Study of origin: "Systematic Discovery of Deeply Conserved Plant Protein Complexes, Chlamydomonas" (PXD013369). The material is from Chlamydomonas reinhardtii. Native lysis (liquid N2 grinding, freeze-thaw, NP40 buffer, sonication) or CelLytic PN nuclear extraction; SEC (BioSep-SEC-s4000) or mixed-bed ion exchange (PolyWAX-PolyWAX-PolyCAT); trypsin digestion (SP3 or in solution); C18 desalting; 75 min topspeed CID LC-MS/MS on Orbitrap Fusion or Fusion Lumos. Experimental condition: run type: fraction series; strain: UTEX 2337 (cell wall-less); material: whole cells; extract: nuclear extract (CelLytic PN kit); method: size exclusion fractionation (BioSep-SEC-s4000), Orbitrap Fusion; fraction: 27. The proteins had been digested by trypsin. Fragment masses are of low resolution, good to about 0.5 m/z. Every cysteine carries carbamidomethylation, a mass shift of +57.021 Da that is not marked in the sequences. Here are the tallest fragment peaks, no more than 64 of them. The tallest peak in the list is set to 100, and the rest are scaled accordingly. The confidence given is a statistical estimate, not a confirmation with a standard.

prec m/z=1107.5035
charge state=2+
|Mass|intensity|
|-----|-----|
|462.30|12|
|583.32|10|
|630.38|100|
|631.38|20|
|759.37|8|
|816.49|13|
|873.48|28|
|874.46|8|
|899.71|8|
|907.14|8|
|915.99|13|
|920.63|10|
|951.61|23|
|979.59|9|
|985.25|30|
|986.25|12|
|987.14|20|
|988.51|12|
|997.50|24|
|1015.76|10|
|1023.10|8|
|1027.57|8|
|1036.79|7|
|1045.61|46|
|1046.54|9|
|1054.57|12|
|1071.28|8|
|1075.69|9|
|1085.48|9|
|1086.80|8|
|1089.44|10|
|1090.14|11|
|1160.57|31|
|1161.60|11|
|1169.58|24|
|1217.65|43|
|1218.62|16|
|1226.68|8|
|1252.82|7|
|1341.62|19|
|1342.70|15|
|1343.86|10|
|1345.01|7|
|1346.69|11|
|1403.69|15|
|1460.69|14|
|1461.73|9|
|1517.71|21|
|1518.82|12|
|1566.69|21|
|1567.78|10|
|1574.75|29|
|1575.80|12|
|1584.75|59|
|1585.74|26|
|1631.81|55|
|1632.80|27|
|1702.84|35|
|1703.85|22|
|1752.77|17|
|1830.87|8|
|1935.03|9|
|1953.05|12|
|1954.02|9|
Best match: GLAAAQAGGGGGEGN(+0.98)GDGGEPATVSR - 99%
Mass error: -0.9 ppm | Explained intensity: 84% | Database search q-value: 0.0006 | Source protein: Pseudouridine synthase RsuA/RluA-like domain-containing protein (CHLRE_07g346750v5, A0A2K3DKZ4) | Residues: 651-676 | Observed mass: 2212.992 Da
Annotation: y4 = 462.30 | b7 = 583.32 | y6 = 630.38 | y6 iso1 = 631.38 | y8 = 816.49 | y9 = 873.48 | y9 iso1 = 874.46 | y21-H2O(2+) = 907.14 | y21(2+) = 915.99 | y22(2+) = 951.61 | b13-H2O = 979.59 | y23(2+) = 987.14 | y10 = 988.51 | b13 = 997.50 | y11-H2O = 1027.57 | y11 = 1045.61 | y11 iso1 = 1046.54 | b14 = 1054.57 | y12 = 1160.57 | y12 iso1 = 1161.60 | b15 = 1169.58 | y13 = 1217.65 | y13 iso1 = 1218.62 | b16 = 1226.68 | b17 = 1341.62 | b17 iso1 = 1342.70 | y14 = 1346.69 | y15 = 1403.69 | y16 = 1460.69 | y16 iso1 = 1461.73 | y17 = 1517.71 | y17 iso1 = 1518.82 | b20-H2O = 1566.69 | b20-H2O iso1 = 1567.78 | y18 = 1574.75 | y18 iso1 = 1575.80 | b20 = 1584.75 | b20 iso1 = 1585.74 | y19 = 1631.81 | y19 iso1 = 1632.80 | y20 = 1702.84 | y20 iso1 = 1703.85 | b22 = 1752.77 | y21 = 1830.87 | b24 = 1953.05 | b24 iso1 = 1954.02